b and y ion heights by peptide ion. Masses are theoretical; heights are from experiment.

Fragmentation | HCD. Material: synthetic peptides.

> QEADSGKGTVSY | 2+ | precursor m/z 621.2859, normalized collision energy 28
mz=182.081 rel_int=0.53 assignment=y1
mz=258.108 rel_int=0.28 assignment=b2
mz=269.113 rel_int=1.00 assignment=y2
mz=329.146 rel_int=0.09 assignment=b3
mz=368.182 rel_int=0.05 assignment=y3
mz=437.699 rel_int=0.01 assignment=b9++
mz=444.173 rel_int=0.03 assignment=b4
mz=469.229 rel_int=0.11 assignment=y4
mz=487.233 rel_int=0.02 assignment=b10++
mz=526.251 rel_int=0.01 assignment=y5
mz=530.749 rel_int=0.08 assignment=b11++
mz=588.226 rel_int=0.02 assignment=b6
mz=654.346 rel_int=0.04 assignment=y6
mz=711.367 rel_int=0.14 assignment=y7
mz=798.399 rel_int=0.22 assignment=y8
mz=874.390 rel_int=0.03 assignment=b9
mz=913.426 rel_int=0.18 assignment=y9
mz=973.458 rel_int=0.07 assignment=b10
mz=984.463 rel_int=0.32 assignment=y10
mz=1060.491 rel_int=0.02 assignment=b11
mz=1113.506 rel_int=0.05 assignment=y11

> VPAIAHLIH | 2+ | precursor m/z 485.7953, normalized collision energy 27
mz=156.077 rel_int=0.22 assignment=y1
mz=197.128 rel_int=0.06 assignment=b2
mz=268.166 rel_int=0.05 assignment=b3
mz=269.161 rel_int=0.03 assignment=y2
mz=352.216 rel_int=0.02 assignment=y6++
mz=381.250 rel_int=0.02 assignment=b4
mz=382.245 rel_int=0.02 assignment=y3
mz=387.735 rel_int=0.04 assignment=y7++
mz=436.261 rel_int=1.00 assignment=y8++
mz=452.287 rel_int=0.01 assignment=b5
mz=519.304 rel_int=0.05 assignment=y4
mz=589.346 rel_int=0.02 assignment=b6
mz=590.341 rel_int=0.12 assignment=y5
mz=702.430 rel_int=0.04 assignment=b7
mz=703.425 rel_int=0.09 assignment=y6
mz=774.462 rel_int=0.15 assignment=y7
mz=815.514 rel_int=0.06 assignment=b8
mz=871.515 rel_int=0.05 assignment=y8

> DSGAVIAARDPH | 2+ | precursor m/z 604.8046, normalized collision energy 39
mz=156.077 rel_int=0.84 assignment=y1
mz=203.066 rel_int=0.11 assignment=b2
mz=253.130 rel_int=1.00 assignment=y2
mz=260.088 rel_int=0.72 assignment=b3
mz=331.125 rel_int=0.93 assignment=b4
mz=368.156 rel_int=0.04 assignment=y3
mz=390.212 rel_int=0.01 assignment=y7++
mz=430.193 rel_int=0.19 assignment=b5
mz=524.258 rel_int=0.05 assignment=y4
mz=543.277 rel_int=0.03 assignment=b6
mz=595.295 rel_int=0.16 assignment=y5
mz=614.314 rel_int=0.01 assignment=b7
mz=666.332 rel_int=0.47 assignment=y6
mz=779.416 rel_int=0.52 assignment=y7
mz=841.453 rel_int=0.13 assignment=b9
mz=878.484 rel_int=0.20 assignment=y8
mz=949.521 rel_int=0.03 assignment=y9
mz=956.480 rel_int=0.35 assignment=b10
mz=1006.543 rel_int=0.04 assignment=y10

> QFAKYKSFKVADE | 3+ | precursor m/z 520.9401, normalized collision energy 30
mz=148.060 rel_int=1.00 assignment=y1
mz=263.087 rel_int=0.41 assignment=y2
mz=276.134 rel_int=0.07 assignment=b2
mz=334.124 rel_int=0.08 assignment=y3
mz=398.198 rel_int=0.06 assignment=y7++
mz=433.193 rel_int=0.03 assignment=y4
mz=543.777 rel_int=0.11 assignment=y9++
mz=561.288 rel_int=0.25 assignment=y5
mz=607.824 rel_int=0.13 assignment=y10++
mz=638.330 rel_int=0.04 assignment=b5
mz=643.343 rel_int=0.64 assignment=y11++
mz=649.866 rel_int=0.07 assignment=b11++
mz=707.380 rel_int=0.09 assignment=b12++
mz=708.356 rel_int=0.33 assignment=y6
mz=716.877 rel_int=0.21 assignment=y12++
mz=795.388 rel_int=0.45 assignment=y7
mz=923.483 rel_int=0.07 assignment=y8
mz=1086.547 rel_int=0.04 assignment=y9

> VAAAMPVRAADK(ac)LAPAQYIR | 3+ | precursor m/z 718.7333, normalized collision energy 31
mz=171.113 rel_int=0.19 assignment=b2
mz=175.119 rel_int=0.05 assignment=y1
mz=242.150 rel_int=0.20 assignment=b3
mz=313.187 rel_int=0.10 assignment=b4
mz=374.211 rel_int=0.11 assignment=y6++
mz=409.730 rel_int=0.01 assignment=y7++
mz=444.228 rel_int=0.02 assignment=b5
mz=579.325 rel_int=0.01 assignment=y4
mz=612.332 rel_int=0.02 assignment=b12++
mz=650.362 rel_int=0.05 assignment=y5
mz=747.415 rel_int=0.57 assignment=y6
mz=807.460 rel_int=0.01 assignment=y14++
mz=818.452 rel_int=0.18 assignment=y7
mz=855.986 rel_int=1.00 assignment=y15++
mz=921.506 rel_int=0.32 assignment=y16++
mz=931.536 rel_int=0.04 assignment=y8
mz=957.025 rel_int=0.25 assignment=y17++
mz=992.543 rel_int=0.46 assignment=y18++
mz=1028.062 rel_int=0.15 assignment=y19++
mz=1053.551 rel_int=0.06 assignment=b11
mz=1101.641 rel_int=0.11 assignment=y9
mz=1223.656 rel_int=0.05 assignment=b12
mz=1336.741 rel_int=0.02 assignment=b13